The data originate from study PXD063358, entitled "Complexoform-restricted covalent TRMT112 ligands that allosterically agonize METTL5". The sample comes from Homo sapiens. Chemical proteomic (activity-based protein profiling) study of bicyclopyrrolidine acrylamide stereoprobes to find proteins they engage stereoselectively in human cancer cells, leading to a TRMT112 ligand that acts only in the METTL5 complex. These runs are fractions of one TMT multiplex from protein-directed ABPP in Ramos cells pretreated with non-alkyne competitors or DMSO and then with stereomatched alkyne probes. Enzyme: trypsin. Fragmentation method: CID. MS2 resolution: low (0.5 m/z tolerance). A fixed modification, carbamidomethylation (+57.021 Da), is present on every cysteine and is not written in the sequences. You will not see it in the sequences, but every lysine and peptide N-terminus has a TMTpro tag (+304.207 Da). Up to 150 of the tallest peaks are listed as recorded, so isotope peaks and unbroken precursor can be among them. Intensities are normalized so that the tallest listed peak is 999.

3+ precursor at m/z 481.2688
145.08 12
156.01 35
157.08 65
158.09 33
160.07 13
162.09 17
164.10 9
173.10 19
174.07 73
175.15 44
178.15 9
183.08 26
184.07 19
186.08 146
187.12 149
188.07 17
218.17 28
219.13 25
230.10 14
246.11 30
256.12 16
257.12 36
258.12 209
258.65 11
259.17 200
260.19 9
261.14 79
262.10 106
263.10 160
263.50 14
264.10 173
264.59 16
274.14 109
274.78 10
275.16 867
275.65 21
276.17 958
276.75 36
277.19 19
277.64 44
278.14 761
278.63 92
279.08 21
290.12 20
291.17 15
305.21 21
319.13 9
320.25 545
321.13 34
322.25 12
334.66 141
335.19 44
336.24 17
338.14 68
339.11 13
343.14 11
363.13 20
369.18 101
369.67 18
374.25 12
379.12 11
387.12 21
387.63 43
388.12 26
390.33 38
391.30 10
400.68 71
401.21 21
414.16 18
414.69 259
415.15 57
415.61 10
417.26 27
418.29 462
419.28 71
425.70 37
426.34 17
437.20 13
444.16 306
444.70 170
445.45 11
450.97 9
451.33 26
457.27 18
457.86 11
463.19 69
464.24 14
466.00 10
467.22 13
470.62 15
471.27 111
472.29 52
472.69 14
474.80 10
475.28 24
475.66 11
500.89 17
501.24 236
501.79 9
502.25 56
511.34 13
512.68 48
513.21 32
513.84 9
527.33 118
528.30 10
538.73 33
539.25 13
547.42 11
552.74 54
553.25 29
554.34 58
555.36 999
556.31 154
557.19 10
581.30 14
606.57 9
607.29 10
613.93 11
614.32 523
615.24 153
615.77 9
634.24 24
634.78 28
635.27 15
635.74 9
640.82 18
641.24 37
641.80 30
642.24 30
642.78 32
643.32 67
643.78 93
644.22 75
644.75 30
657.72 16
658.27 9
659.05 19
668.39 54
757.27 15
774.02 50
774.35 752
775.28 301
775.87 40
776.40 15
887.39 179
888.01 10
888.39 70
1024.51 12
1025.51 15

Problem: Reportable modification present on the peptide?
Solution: None to report.

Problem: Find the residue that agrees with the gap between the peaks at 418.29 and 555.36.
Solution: Gap of 137.07 observed, consistent with residue mass 137.06 for histidine (H).

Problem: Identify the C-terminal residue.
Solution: Arginine (R).

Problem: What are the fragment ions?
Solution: 338.14 [y2] | 501.24 [y3] | 614.32 [y4] | 774.35 [y5] | 387.63 [y5²⁺] | 887.39 [y6] | 444.16 [y6²⁺] | 418.29 [b1] | 555.36 [b2] | 278.14 [b2²⁺] | 668.39 [b3] | 334.66 [b3²⁺] | 414.69 [b4²⁺] | 471.27 [b5²⁺] | 157.08 [y1-H2O] | 320.25 [y2-H2O] | 390.33 [a1] | 527.33 [a2] | 419.28 [b1 isotope] | 556.31 [b2 isotope] | 615.24 [y4 isotope] | 775.28 [y5 isotope]

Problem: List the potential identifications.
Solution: LHICLYYR
Probability correct: 99%